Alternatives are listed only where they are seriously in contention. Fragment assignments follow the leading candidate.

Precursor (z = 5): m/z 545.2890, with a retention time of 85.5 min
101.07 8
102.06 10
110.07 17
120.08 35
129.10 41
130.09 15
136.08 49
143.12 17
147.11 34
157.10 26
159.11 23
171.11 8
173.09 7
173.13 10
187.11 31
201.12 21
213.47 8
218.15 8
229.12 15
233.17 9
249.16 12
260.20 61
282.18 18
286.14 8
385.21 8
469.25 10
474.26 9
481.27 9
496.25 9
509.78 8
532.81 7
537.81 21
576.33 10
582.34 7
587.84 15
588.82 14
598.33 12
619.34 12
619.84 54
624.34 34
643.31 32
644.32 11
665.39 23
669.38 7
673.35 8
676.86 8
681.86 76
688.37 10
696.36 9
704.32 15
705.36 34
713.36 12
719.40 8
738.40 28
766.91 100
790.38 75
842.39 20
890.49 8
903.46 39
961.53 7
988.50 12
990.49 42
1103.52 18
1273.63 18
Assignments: 147.11 [y1], 469.25 [y4], 582.34 [y5], 719.40 [y6], 961.53 [y8], 481.27 [y8++], 537.81 [y9++], 619.34 [y10++], 676.86 [y11++], 705.36 [y12++], 129.10 [y1-H2O], 130.09 [y1-NH3], 187.11 [y2-NH3], 696.36 [y12-H2O++], 102.06 [a1], 173.09 [a2], 286.14 [int(LGD)], 101.07 [imm Q], 110.07 [imm H], 136.08 [imm Y]
Proposed sequence: EAVLVRVDSSSGLGDYLELHIHQGK (confidence 90%)
Modified residues: none
Calculated mass: 2721.4086 Da
Share of listed intensity explained: 26%
Bonds covered: 9 of 24
From protein: Neurexin-1 (Nrxn1, Q9CS84)
Protein's organism: Mus musculus
Residues the ladder does not order: E1-L13, E18-L19, H22-G24

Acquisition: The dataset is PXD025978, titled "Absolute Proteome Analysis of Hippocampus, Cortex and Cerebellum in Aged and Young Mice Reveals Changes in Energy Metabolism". Source species: Mus musculus. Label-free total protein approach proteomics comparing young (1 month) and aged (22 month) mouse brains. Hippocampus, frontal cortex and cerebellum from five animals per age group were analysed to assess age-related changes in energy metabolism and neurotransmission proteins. Proteolytic enzyme: trypsin. Setup: Q Exactive HF, HCD.